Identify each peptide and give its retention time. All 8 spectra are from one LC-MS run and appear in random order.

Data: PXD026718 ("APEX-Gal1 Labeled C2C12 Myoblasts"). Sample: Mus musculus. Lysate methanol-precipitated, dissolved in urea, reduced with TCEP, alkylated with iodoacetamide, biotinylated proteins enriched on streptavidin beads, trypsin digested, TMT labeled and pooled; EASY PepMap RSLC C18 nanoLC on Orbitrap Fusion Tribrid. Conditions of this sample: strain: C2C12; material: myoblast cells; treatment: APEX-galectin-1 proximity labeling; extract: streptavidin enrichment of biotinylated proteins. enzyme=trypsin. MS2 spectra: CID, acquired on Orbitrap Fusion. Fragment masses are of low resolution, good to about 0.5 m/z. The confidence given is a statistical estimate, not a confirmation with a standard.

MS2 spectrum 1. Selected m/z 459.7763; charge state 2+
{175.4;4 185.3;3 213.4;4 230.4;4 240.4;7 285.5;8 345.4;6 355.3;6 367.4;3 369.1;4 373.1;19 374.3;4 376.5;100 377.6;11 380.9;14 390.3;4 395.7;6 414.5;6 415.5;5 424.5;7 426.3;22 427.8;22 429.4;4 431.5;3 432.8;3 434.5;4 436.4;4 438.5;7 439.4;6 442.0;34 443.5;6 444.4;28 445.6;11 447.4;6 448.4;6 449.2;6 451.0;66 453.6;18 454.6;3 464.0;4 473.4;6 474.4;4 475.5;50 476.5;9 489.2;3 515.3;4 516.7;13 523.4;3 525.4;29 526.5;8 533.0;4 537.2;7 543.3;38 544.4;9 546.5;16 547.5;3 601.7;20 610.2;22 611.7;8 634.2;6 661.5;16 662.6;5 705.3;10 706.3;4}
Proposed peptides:
* ASVDAVK(tmt) (99%)
What each peak is:
b4-H2O	355.3
b4	373.1
b4 isotope	374.3
y1	376.5
y1 isotope	377.6
y5++	380.9
b5-H2O	426.3
b5	444.4
prec-H2O++	451.0
y2	475.5
y2 isotope	476.5
b6-H2O	525.4
b6-H2O isotope	526.5
b6	543.3
b6 isotope	544.4
y3	546.5
y3 isotope	547.5
y4	661.5
y4 isotope	662.6
RT (min): 56.3

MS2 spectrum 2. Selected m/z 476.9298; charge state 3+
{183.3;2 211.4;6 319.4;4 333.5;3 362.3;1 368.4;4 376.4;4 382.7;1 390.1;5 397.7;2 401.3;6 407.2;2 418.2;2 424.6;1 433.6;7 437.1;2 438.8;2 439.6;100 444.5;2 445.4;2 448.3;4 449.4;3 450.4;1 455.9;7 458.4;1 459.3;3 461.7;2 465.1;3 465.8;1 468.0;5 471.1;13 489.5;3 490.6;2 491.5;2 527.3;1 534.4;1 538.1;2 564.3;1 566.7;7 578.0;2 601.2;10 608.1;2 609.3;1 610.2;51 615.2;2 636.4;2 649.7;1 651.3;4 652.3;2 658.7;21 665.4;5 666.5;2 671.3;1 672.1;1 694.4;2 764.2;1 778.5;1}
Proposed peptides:
* LPSGSDHVM(ox)LK(tmt) (99%)
What each peak is:
a2	183.3
b2	211.4
y1	376.4
y10+++	439.6
y2	489.5
y7++	538.1
y8++	566.7
y9-H2O++	601.2
y9++	610.2
y3	636.4
y10++	658.7
RT (min): 69.6

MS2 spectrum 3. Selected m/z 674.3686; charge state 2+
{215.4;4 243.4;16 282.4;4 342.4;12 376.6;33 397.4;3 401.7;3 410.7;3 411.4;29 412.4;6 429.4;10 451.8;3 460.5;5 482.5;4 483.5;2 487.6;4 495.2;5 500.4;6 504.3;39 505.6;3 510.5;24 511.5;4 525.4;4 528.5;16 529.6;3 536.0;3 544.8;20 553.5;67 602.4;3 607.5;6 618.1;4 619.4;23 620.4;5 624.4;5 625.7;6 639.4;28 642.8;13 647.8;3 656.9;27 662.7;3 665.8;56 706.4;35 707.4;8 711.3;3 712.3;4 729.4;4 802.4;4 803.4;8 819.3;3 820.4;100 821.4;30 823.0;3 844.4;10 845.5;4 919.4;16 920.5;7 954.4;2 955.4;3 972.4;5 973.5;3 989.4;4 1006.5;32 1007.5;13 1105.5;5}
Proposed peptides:
* LEVSVNSDQK(tmt) (99%)
What each peak is:
b2	243.4
b3	342.4
y1	376.6
b4-H2O	411.4
b4-H2O isotope	412.4
b4	429.4
y6++	460.5
y2	504.3
b5-H2O	510.5
b5-H2O isotope	511.5
b5	528.5
b5 isotope	529.6
y8++	553.5
y3-NH3	602.4
y9++	618.1
y3	619.4
y3 isotope	620.4
b6-H2O	624.4
prec-H2O++	665.8
y4	706.4
y4 isotope	707.4
b7-H2O	711.3
b7-NH3	712.3
b7	729.4
y5-NH3	803.4
y5	820.4
y5 isotope	821.4
b8	844.4
b8 isotope	845.5
y6	919.4
y6 isotope	920.5
b9-H2O	954.4
b9-NH3	955.4
b9	972.4
b9 isotope	973.5
y7	1006.5
y7 isotope	1007.5
RT (min): 74.9

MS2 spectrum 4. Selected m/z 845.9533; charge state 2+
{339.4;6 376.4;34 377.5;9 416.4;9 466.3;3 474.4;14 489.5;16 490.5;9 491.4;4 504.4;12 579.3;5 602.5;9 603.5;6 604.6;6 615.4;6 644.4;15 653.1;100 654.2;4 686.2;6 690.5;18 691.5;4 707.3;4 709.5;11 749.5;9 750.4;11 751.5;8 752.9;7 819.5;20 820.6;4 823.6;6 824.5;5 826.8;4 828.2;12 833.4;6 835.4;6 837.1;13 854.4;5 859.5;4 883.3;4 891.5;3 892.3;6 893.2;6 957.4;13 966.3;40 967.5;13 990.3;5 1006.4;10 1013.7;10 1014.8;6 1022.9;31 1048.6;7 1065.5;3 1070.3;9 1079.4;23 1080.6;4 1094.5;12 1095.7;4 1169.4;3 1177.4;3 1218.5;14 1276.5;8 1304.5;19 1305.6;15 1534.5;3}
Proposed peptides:
* EGSLPLQFEWQK(tmt) (99%)
What each peak is:
y1	376.4
y1 isotope	377.5
b5-H2O	466.3
y2	504.4
b6-H2O	579.3
y8++	653.1
y3	690.5
y3 isotope	691.5
b7-H2O	707.3
y9++	709.5
y10++	752.9
y4	819.5
y4 isotope	820.6
prec-H2O++	837.1
b8-H2O	854.4
y5	966.3
y5 isotope	967.5
y6	1094.5
y6 isotope	1095.7
b10-H2O	1169.4
y8	1304.5
y8 isotope	1305.6
RT (min): 142.8

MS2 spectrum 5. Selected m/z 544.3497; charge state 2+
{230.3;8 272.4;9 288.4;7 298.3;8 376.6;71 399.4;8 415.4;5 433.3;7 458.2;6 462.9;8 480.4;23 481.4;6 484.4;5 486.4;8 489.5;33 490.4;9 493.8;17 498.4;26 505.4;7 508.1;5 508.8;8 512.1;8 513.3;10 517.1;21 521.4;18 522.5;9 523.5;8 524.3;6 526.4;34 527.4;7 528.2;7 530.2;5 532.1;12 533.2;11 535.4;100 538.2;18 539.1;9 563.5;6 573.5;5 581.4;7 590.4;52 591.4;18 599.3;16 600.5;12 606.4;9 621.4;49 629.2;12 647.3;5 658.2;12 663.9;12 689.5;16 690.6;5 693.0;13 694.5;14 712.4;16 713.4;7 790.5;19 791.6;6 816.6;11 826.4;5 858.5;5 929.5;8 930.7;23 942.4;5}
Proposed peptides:
* TPVTVTLK(tmt) (99%)
What each peak is:
b3	298.3
y1	376.6
b4	399.4
b5-H2O	480.4
b5-H2O isotope	481.4
y2	489.5
y2 isotope	490.4
y7++	493.8
b5	498.4
prec-H2O++	535.4
y3-NH3	573.5
b6-H2O	581.4
y3	590.4
y3 isotope	591.4
b6	599.3
y4	689.5
y4 isotope	690.6
b7-H2O	694.5
b7	712.4
b7 isotope	713.4
y5	790.5
y5 isotope	791.6
RT (min): 88.2

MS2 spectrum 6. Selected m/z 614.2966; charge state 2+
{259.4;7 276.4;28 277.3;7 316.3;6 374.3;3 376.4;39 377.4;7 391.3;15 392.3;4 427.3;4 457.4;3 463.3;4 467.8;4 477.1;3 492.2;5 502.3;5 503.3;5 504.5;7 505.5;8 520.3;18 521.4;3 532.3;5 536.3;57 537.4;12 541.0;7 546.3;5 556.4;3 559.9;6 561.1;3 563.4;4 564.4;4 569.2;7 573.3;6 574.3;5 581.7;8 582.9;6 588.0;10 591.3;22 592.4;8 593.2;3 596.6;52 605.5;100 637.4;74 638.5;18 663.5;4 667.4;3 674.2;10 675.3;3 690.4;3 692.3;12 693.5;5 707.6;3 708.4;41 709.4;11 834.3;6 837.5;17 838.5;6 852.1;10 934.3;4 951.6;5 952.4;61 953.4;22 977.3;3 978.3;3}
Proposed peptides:
* FQDEATC(cam)K(tmt) (99%)
What each peak is:
b2	276.4
y1	376.4
y1 isotope	377.4
b3	391.3
b3 isotope	392.3
b4-H2O	502.3
b4-NH3	503.3
b4	520.3
b4 isotope	521.4
y2	536.3
y2 isotope	537.4
b5-H2O	573.3
b5	591.3
b5 isotope	592.4
prec-H2O++	605.5
y3	637.4
y3 isotope	638.5
b6-H2O	674.2
y4-H2O	690.4
b6	692.3
y4	708.4
y4 isotope	709.4
b7-H2O	834.3
y5	837.5
y5 isotope	838.5
y6	952.4
y6 isotope	953.4
RT (min): 57.0

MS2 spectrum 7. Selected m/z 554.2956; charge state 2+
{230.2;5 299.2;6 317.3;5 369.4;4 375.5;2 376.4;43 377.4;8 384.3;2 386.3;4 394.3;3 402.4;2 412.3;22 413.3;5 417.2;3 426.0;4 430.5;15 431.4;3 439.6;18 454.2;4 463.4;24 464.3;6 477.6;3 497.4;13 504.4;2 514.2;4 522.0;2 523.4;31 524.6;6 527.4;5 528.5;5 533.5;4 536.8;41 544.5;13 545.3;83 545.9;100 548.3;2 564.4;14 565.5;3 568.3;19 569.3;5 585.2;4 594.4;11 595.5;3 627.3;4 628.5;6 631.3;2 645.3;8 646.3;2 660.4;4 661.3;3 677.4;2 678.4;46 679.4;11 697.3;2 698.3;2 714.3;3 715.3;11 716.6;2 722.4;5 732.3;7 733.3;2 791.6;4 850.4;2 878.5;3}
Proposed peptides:
* DNSINTSK(tmt) (99%)
What each peak is:
b2	230.2
b3-H2O	299.2
b3	317.3
y1	376.4
y1 isotope	377.4
b4-H2O	412.3
b4	430.5
b4 isotope	431.4
y2	463.4
y2 isotope	464.3
b5	544.5
prec-H2O++	545.3
y3	564.4
y3 isotope	565.5
b6-H2O	627.3
b6	645.3
b6 isotope	646.3
y4-H2O	660.4
y4	678.4
y4 isotope	679.4
b7-NH3	715.3
b7	732.3
b7 isotope	733.3
y5	791.6
y6	878.5
RT (min): 54.7

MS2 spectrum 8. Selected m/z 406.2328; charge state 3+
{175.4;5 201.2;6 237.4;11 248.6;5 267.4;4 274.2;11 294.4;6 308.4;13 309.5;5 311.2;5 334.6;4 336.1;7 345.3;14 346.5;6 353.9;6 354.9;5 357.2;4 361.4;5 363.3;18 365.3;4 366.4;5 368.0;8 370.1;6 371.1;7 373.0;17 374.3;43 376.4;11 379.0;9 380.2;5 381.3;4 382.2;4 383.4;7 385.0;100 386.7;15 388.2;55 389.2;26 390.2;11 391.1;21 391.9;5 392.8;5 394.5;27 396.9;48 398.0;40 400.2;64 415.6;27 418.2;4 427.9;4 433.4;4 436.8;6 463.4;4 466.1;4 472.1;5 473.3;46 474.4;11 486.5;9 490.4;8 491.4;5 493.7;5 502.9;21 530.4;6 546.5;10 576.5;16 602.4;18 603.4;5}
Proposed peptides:
* GK(tmt)AEEQAVR (98%)
What each peak is:
y4++	237.4
y2	274.2
b4++	308.4
y3	345.3
b5++	373.0
prec-H2O+++	400.2
y4	473.3
y4 isotope	474.4
y5	602.4
y5 isotope	603.4
RT (min): 34.9